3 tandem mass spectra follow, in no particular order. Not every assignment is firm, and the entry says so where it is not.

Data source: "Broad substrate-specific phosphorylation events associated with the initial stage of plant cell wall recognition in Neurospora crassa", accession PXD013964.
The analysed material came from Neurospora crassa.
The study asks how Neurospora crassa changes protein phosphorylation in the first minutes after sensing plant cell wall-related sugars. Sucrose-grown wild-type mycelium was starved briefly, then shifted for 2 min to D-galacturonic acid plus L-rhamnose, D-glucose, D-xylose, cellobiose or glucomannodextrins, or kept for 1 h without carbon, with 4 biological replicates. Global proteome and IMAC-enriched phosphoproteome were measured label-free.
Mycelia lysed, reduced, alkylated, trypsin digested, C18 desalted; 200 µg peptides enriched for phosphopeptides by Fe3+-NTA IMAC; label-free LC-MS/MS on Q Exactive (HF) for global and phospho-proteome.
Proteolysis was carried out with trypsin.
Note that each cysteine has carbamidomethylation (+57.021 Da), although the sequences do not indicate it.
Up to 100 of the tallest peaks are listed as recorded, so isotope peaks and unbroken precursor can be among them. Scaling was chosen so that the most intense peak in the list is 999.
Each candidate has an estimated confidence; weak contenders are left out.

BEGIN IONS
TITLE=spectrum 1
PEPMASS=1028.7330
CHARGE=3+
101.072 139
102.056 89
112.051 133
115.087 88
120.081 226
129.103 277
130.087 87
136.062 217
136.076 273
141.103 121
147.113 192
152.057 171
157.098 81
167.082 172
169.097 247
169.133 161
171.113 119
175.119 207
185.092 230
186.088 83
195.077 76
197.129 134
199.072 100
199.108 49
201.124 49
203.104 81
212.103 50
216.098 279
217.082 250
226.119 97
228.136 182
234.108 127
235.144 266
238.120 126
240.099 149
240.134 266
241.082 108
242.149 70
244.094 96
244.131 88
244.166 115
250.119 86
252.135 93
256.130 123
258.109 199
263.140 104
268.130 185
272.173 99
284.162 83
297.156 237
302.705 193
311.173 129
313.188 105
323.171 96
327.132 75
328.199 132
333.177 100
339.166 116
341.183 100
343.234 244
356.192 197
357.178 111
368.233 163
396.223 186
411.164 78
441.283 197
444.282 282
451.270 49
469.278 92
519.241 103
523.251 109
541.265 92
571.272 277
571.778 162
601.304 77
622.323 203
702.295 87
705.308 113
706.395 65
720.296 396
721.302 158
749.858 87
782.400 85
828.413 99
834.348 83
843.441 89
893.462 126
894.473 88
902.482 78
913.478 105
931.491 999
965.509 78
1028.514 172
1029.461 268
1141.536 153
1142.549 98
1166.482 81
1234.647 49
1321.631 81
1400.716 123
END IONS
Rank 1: LGGAGLPGGDDEEDS[Phospho]DDDM[Oxidation]PPLEGEGEADK with an M+1 precursor (probable)
Peaks accounted for:
y(1)	147.113
y(3)	333.177
y(5)	519.241
y(7)	705.308
y(8)	834.348
y(11)	1141.536
y(11)(2+)	571.272
b(2)	171.113
b(3)	228.136
b(5)	356.192
b(6)	469.278
y(1)-H2O	129.103
y(1)-NH3	130.087
y(2)-H2O	244.131
b(6)-H2O	451.270
a(5)	328.199
a(6)	441.283
imm. E	102.056
y(11)(2+) isotope	571.778
y(11) isotope	1142.549

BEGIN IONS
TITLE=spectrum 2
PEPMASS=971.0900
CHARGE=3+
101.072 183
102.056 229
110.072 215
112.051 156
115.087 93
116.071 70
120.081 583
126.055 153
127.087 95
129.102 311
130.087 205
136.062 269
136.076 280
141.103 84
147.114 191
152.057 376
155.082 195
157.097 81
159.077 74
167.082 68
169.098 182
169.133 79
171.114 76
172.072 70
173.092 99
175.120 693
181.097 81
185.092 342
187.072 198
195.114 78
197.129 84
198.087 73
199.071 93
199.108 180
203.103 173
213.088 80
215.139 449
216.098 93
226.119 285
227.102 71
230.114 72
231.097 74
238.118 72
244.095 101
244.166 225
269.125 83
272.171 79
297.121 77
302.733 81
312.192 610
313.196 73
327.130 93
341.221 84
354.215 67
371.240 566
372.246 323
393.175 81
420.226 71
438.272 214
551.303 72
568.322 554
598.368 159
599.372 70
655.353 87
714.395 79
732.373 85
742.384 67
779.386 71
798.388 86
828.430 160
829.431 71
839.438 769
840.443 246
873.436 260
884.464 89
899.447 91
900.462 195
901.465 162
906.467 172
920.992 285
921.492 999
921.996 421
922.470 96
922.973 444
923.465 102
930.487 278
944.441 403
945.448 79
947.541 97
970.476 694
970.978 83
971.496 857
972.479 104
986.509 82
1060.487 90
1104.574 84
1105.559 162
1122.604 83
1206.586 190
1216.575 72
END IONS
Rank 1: TTEN[Deamidated]GTPTPS[Phospho]AHQTSNGYFPSSPPAQR (possible); else TTENGTPTPS[Phospho]AHQTSN[Deamidated]GYFPSSPPAQR (unlikely)
Peaks accounted for (top candidate):
y(1)	175.120
y(5)	568.322
y(6)	655.353
y(7)	742.384
y(8)	839.438
y(8)(2+)	420.226
y(9)	986.509
y(11)	1206.586
b(2)	203.103
b(2)-H2O	185.092
imm. Q	101.072
imm. E	102.056
imm. H	110.072
imm. F	120.081
imm. Y	136.076
y(8) isotope	840.443

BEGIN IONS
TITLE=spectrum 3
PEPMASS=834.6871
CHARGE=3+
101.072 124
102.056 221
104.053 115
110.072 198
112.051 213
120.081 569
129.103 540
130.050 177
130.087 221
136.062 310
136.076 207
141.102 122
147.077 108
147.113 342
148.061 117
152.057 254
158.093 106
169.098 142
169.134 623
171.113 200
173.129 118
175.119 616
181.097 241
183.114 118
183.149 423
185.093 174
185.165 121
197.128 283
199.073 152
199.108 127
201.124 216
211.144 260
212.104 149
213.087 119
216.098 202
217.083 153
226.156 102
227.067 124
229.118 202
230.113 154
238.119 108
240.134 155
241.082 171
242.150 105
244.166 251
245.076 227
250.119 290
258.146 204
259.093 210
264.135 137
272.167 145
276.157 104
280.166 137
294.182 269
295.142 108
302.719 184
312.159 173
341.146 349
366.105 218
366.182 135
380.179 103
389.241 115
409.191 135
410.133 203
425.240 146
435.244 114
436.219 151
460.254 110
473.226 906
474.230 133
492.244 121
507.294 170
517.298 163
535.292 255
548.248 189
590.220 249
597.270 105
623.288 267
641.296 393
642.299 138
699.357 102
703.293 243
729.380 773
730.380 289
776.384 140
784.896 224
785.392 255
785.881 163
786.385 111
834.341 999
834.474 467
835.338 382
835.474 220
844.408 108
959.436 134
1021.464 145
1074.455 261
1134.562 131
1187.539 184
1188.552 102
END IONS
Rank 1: LDT[Phospho]PTMPST[Phospho]PLLDDDPDQLEK with an M+1 precursor (possible); else LDT[Phospho]PTMPS[Phospho]TPLLDDDPDQLEK with an M+1 precursor (unlikely)
Peaks accounted for (top candidate):
y(1)	147.113
y(2)	276.157
y(3)	389.241
y(4)	517.298
y(6)	729.380
y(7)	844.408
y(8)	959.436
y(9)	1074.455
y(10)	1187.539
b(2)	229.118
b(3)	410.133
y(1)-H2O	129.103
y(1)-NH3	130.087
y(2)-H2O	258.146
b(3)-H3PO4	312.159
b(5)-H2O	590.220
b(6)-H3PO4	641.296
a(2)	201.124
int. PDQ	341.146
int. PST[Phospho]	366.105
imm. Q	101.072
imm. E	102.056
imm. M	104.053
b(6)-H3PO4 isotope	642.299
y(6) isotope	730.380
y(10) isotope	1188.552